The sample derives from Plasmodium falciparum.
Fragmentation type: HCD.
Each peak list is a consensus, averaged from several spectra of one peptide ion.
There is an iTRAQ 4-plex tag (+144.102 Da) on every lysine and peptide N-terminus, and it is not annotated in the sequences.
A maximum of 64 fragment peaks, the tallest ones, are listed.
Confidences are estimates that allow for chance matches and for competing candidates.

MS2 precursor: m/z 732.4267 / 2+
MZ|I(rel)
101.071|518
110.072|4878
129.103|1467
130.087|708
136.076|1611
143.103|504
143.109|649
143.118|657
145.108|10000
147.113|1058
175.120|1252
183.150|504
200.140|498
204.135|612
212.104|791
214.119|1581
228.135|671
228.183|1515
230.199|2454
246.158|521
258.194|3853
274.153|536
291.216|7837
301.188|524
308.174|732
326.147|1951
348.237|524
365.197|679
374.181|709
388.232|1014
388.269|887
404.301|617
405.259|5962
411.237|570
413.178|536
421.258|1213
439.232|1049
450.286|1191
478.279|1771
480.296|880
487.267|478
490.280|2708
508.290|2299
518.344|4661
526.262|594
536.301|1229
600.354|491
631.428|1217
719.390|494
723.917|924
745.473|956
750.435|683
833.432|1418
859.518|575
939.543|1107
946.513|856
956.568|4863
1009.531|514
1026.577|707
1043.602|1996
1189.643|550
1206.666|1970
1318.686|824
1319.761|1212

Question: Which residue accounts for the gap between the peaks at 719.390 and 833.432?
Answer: Observed difference: 114.042. Matching residue: asparagine (N). Residue mass: 114.043.

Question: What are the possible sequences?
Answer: IYSPNNILNK (confidence 99%)

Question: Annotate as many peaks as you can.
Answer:
291.22,y1
405.26,y2
518.34,y3
631.43,y4
745.47,y5
859.52,y6
956.57,y7
1043.60,y8
1206.67,y9
258.19,b1
421.26,b2
508.29,b3
719.39,b5
833.43,b6
946.51,b7
388.23,y2-NH3
939.54,y7-NH3
1026.58,y8-NH3
1189.64,y9-NH3
490.28,b3-H2O
230.20,a1
480.30,a3
723.92,parent-NH3^2
200.14,NI-CO internal
212.10,PN internal
228.14,NI internal
326.15,PNN internal
413.18,SPNN internal
439.23,PNNI internal
136.08,Imm-Y
145.11,intact tag